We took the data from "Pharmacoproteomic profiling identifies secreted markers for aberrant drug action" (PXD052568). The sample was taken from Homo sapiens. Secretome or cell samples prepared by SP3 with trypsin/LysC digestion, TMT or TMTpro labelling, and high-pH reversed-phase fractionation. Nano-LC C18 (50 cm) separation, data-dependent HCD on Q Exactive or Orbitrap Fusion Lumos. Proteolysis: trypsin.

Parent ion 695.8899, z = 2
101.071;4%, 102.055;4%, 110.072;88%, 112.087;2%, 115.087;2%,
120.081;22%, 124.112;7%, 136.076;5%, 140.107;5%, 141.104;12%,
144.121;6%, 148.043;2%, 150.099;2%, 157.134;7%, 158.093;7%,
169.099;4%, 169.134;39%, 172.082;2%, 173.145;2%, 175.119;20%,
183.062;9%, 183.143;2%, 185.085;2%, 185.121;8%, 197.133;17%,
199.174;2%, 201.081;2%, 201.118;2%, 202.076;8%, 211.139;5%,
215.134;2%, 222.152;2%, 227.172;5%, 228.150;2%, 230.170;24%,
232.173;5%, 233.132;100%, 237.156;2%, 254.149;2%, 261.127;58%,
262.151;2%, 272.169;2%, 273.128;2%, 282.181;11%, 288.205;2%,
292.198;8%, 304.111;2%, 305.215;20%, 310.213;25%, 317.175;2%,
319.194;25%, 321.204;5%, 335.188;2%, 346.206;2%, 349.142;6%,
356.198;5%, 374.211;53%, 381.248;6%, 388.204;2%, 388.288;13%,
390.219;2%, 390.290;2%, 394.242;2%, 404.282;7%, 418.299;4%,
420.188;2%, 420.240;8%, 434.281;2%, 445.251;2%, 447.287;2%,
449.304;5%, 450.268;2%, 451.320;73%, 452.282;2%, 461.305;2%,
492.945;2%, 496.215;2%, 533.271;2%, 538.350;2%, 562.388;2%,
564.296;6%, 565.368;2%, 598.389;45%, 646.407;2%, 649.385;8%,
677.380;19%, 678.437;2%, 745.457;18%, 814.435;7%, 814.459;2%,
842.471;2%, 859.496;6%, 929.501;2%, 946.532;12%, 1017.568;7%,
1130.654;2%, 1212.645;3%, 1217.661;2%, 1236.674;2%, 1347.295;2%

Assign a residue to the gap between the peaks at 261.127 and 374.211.
Delta = 113.084; match: leucine or isoleucine (L/I) (residue mass 113.084).

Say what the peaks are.
233.132: a2 | 451.320: y1 | 261.127: b2 | 374.211: b3 | 598.389: y2 | 310.213: b3-CH4SO | 120.081: F immonium | 305.215: cleaved tag | 745.457: y3 | 946.532: y5 | 1017.568: y6 | 381.248: b4-CH4SO | 859.496: y4 | 356.198: b3-H2O | 1130.654: y7 | 842.471: y4-NH3 | 445.251: b4 | 496.215: int SNFF | 929.501: y5-NH3 | 420.188: int ASNF

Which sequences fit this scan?
M[Oxidation]ILASNFFK[TMTpro]
Conf.: very high

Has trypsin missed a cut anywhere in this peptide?
No site was missed.

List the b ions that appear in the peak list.
b2, b3 and b4.

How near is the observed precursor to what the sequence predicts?
The expected m/z is 695.8898, making the error +0.1 ppm.

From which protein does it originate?
Cytosolic 10-formyltetrahydrofolate dehydrogenase (ALDH1L1, O75891), residues 299 to 307.